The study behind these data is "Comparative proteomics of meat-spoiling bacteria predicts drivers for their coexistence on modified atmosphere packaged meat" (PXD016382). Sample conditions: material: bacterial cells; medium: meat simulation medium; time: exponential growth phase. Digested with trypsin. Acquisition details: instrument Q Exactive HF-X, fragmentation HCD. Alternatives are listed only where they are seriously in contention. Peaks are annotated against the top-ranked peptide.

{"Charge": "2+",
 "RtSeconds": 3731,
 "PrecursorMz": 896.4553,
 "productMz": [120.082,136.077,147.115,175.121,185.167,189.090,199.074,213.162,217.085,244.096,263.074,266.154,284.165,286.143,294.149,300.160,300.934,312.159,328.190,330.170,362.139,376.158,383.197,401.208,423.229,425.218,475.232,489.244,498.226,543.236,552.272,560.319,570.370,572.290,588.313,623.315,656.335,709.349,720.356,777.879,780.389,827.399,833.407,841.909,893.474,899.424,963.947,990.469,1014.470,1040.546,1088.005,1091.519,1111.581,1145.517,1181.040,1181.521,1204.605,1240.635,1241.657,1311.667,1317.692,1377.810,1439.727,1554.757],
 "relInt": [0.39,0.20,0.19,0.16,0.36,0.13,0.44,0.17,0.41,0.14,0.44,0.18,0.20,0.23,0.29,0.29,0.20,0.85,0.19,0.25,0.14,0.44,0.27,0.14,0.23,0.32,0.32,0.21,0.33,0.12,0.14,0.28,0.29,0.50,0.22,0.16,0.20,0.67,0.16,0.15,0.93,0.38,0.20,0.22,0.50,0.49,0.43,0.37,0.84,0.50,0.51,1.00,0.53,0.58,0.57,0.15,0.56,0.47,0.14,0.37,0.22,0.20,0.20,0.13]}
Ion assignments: y1 = 147.115, y3 = 423.229, y4 = 552.272, y5 = 623.315, y7 = 827.399, y8 = 990.469, y9 = 1091.519, y10 = 1204.605, y11 = 1317.692, b2 = 213.162, b3 = 328.190, b4 = 475.232, b5 = 588.313, b11 = 1240.635, a2 = 185.167, a5 = 560.319, DM[Oxidation]L internal = 376.158, DM[Oxidation]LI internal = 489.244, F immonium = 120.082, Y immonium = 136.077
Ranked matches: {"LVDM[Oxidation]LITYGFAEFEK": "confident"}
PTMs: oxidation on M4; Chemical formula: C84H126N16O25S; Error: +8.9 ppm; Intensity explained: 30%; Bonds covered: 11 of 14; Species: Leuconostoc gasicomitatum; Residues whose order the peaks leave open: L1-V2, G9-F10, F13-E14